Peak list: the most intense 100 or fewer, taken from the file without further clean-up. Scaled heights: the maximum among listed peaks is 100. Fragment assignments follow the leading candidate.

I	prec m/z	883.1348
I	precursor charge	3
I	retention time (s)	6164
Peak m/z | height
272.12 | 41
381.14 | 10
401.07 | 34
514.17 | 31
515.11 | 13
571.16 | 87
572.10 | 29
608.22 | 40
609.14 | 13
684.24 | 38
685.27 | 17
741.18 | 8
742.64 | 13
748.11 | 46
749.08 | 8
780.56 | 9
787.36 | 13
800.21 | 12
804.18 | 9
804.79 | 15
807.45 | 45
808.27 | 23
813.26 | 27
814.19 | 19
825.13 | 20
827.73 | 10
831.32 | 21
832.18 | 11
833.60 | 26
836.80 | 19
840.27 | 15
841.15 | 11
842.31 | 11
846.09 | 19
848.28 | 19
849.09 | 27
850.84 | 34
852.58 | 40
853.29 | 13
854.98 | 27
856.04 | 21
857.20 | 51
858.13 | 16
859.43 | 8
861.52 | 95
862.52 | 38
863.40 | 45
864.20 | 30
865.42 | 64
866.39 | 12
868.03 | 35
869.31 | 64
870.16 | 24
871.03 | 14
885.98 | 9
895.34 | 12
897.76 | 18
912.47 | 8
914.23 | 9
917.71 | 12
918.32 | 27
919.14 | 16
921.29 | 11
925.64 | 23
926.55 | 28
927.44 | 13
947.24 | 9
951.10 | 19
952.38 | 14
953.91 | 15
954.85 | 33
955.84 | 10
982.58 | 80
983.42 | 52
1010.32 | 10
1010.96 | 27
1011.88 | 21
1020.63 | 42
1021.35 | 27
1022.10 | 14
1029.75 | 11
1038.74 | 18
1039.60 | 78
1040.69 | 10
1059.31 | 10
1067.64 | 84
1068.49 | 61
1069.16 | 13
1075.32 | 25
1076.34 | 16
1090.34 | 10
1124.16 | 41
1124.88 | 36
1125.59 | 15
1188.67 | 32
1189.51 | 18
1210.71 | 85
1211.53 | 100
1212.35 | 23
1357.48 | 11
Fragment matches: 272.12 (y2+ +PR), 401.07 (y3+ +E), 514.17 (y4+ +L), 571.16 (y5+ +G), 684.24 (y6+ +I), 813.26 (y7+ +E), 926.55 (y8+ +L), 1020.63 (y17++), 1210.71 (y20++ +PPW), 608.22 (b5+), 861.52 (b14++), 982.58 (b16++ +LE), 1067.64 (b18++ +IG), 1124.16 (b19++ +L), 852.58 (b14-H2O++), 1188.67 (b20++ or b10+), 515.11 (y4+ isotope), 572.10 (y5+ isotope), 609.14 (b5+ isotope), 685.27 (y6+ isotope), 927.44 (y8+ isotope)
Candidate sequences: {"[+57.0215]-GLPPWPQLNQLEQYLEIGLEPR": "75%", "anything else": "25%"}

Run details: Conditions of this sample: material: liver. Cleavage enzyme: trypsin. Which fragmentation method? CID. Fragment masses are of low resolution, good to about 0.5 m/z.